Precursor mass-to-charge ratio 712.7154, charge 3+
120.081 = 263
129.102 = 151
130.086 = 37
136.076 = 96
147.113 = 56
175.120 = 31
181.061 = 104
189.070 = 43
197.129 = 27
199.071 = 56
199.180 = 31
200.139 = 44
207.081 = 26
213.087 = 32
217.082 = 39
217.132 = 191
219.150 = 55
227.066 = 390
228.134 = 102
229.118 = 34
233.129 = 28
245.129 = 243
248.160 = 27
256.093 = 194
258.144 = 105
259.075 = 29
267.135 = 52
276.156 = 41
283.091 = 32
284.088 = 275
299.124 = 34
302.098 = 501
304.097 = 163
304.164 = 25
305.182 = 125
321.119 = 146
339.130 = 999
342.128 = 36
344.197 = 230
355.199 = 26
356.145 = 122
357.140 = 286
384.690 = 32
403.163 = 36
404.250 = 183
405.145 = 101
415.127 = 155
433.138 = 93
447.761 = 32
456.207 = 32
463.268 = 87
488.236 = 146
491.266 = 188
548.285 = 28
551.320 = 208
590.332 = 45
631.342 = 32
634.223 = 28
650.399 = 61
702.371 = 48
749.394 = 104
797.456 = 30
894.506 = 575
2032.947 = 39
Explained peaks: 129.102 -> y1-H2O | 130.086 -> y1-NH3 | 136.076 -> imm Y | 147.113 -> y1 | 200.139 -> a2 | 228.134 -> b2 | 258.144 -> y2-H2O | 276.156 -> y2 | 404.250 -> y3 | 894.506 -> y7
Sequence: INEAVEC(cam)LLSLKAQYKEK (confidence 90%)
PTMs: carbamidomethylation on C7
Molecular formula: C94H158N24O30S
Mass error: -2.5 ppm
Cleavages seen: 5 of 17
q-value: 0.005
Species: Homo sapiens
Residues the ladder does not order: I1-N2, E3-L11, K12-Y15
Probable second peptide in the scan: EDGMVPFVFVGTK (2+), giving 248.160 -> y2 | 302.098 -> b3 | 305.182 -> y3 | 433.138 -> b4 | 551.320 -> y5 | 797.456 -> y7

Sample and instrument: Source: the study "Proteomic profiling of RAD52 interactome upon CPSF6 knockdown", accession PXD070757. organism=Homo sapiens. The sample: strain: HEK293T; material: cells; treatment: RAD52-FLAG bait; extract: anti-FLAG immunoprecipitation. The enzyme used for digestion was trypsin. These are HCD spectra acquired on Q Exactive.